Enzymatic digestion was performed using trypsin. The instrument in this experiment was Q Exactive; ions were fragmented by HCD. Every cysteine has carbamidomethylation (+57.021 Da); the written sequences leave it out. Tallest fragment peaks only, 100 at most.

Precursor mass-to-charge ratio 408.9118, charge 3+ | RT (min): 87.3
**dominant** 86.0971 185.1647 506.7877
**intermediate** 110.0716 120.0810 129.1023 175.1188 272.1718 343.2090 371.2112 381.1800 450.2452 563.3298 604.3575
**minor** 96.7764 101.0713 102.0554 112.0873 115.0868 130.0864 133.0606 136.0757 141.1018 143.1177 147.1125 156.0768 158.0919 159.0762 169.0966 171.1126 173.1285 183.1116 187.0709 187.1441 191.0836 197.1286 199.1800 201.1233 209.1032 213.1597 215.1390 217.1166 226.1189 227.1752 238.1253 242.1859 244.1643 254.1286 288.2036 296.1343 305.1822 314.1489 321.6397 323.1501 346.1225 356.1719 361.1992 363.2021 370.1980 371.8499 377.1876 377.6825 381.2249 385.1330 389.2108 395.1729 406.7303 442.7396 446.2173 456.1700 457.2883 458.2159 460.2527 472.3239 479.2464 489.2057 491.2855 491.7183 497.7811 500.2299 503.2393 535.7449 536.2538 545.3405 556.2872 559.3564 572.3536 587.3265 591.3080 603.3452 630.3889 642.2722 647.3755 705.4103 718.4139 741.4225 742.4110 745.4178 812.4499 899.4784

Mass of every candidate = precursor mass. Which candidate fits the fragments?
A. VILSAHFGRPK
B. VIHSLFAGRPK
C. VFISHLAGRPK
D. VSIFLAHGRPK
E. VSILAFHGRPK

(A)
Matched b and y ions by option: 14 for A, 7 for B, 5 for C, 5 for D and 9 for E.

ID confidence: almost certain
Peaks accounted for: immonium L/I = 86.0971, y9^2+ = 506.7877, a2 = 185.1647, y5 = 604.3575, y1-18 = 129.1023, y8^2+ = 450.2452, y6^2+ = 371.2112, immonium H = 110.0716, immonium F = 120.0810, y10^2+ = 563.3298, b2 = 213.1597, y4 = 457.2883, y7^2+ = 406.7303, internal IL-28 = 199.1800, y6 = 741.4225, y1 = 147.1125, internal LS = 201.1233, internal LS-18 = 183.1116, y9-18^2+ = 497.7811, y8 = 899.4784, y2 = 244.1643, b9^2+ = 491.2855, internal SAH = 296.1343, y7 = 812.4499, y1-17 = 130.0864, internal SA = 159.0762, internal IL = 227.1752, internal AH = 209.1032, internal LS-28 = 173.1285, immonium R-17 = 112.0873, internal FGR = 361.1992, y5-17 = 587.3265, internal AHF = 356.1719